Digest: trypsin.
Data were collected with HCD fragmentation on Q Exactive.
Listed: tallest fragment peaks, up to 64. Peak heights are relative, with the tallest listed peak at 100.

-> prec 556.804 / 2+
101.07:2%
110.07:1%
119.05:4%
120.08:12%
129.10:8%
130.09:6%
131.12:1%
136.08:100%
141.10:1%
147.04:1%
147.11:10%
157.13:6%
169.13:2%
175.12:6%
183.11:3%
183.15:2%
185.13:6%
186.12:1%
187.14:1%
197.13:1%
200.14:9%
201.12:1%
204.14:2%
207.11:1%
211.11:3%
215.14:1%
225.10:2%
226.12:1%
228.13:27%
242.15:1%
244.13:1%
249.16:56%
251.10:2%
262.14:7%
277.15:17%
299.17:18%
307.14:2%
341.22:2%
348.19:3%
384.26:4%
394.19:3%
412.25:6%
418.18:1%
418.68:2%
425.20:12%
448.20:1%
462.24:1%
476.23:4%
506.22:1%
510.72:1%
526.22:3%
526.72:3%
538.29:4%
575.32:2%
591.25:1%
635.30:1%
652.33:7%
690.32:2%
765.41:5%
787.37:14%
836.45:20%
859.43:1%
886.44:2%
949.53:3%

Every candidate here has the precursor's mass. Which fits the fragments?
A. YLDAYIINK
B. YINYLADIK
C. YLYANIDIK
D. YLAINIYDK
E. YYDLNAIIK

Answer: D

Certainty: 0.99
Peak assignments: imm. Y at 136.08 | a2 at 249.16 | y7 at 836.45 | internal AIN at 299.17 | b2 at 277.15 | y3 at 425.20 | y1 at 147.11 | y1-H2O at 129.10 | y2 at 262.14 | y5 at 652.33 | internal LA-CO at 157.13 | internal LAIN at 412.25 | y1-NH3 at 130.09 | internal LA at 185.13 | y6 at 765.41 | y4 at 538.29 | b3 at 348.19 | y8 at 949.53 | internal INI at 341.22 | b5 at 575.32 | internal NIYD at 506.22 | y5-NH3 at 635.30 | y2-H2O at 244.13
Probably co-isolated: INVPVDWDR (2+, m/z 557.29): y1 at 175.12 | b2 at 228.13 | y3 at 476.23 | y4 at 591.25 | y5 at 690.32 | y6 at 787.37 | y7 at 886.44